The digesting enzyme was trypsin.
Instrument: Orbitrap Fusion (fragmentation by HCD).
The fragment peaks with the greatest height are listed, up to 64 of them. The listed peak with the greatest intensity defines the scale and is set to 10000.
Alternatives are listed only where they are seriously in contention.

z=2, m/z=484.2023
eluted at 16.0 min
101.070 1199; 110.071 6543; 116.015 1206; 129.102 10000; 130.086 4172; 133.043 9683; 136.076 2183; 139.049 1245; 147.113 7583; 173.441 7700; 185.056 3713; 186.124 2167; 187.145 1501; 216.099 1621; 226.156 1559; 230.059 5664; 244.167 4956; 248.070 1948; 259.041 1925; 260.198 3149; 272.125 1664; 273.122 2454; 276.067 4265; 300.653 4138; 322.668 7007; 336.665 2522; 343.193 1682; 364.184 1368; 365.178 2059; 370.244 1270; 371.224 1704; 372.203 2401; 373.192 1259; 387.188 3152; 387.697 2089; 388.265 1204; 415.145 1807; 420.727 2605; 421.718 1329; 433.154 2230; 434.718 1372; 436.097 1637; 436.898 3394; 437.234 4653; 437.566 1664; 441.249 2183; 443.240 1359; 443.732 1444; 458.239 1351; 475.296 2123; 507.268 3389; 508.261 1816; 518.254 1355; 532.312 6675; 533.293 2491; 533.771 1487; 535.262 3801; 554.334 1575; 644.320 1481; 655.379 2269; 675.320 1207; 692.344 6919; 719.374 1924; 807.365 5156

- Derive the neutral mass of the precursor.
  The expression (m/z − 1.00728) × 2 evaluates to 966.390 Da.

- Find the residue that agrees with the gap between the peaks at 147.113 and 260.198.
  The peaks are 113.085 apart, matching leucine or isoleucine (L/I) with residue mass 113.084.

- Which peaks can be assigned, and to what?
  147.113 [y1], 260.198 [y2], 532.312 [y5], 692.344 [y6], 807.365 [y7], 276.067 [b2], 436.097 [b3], 129.102 [y1-H2O], 130.086 [y1-NH3], 370.244 [y3-H2O], 675.320 [y6-NH3], 133.043 [a1], 248.070 [a2], 273.122 [internal-GSQ], 433.154 [internal-C(+57.02)GSQ], 101.070 [Imm-Q]

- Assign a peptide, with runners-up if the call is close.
  C(+57.02)DC(+57.02)GSQLK (confidence 99%)